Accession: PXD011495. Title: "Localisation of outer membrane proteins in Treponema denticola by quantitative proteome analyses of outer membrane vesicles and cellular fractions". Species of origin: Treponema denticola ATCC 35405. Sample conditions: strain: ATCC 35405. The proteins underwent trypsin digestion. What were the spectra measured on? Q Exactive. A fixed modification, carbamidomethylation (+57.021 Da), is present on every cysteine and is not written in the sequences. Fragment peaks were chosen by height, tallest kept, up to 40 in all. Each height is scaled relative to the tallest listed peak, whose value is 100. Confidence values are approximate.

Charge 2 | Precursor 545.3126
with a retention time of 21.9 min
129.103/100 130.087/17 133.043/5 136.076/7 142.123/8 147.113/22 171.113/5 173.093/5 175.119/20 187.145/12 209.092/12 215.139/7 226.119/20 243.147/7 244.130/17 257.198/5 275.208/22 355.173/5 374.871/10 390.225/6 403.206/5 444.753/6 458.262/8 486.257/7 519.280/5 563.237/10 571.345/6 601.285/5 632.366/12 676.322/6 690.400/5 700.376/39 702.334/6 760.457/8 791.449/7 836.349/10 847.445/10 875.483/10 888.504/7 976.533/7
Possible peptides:
#1 LTDKLEDKK, probability 0.99
Share of listed intensity explained: 51%; Backbone bonds with an ion: 7 of 8; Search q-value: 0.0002; From protein: Lipoprotein (TDE_1940, Q73LC5); Position in protein: 124-132; Precursor neutral mass: 1088.611 Da
Fragment matches:
y1 147.113
y2 275.208
y4 519.280
y5 632.366
y6 760.457
y7 875.483
y8 976.533
b2 215.139
b4 458.262
b5 571.345
y1-H2O 129.103
y1-NH3 130.087
y2-H2O 257.198
a2 187.145
DKLE internal 486.257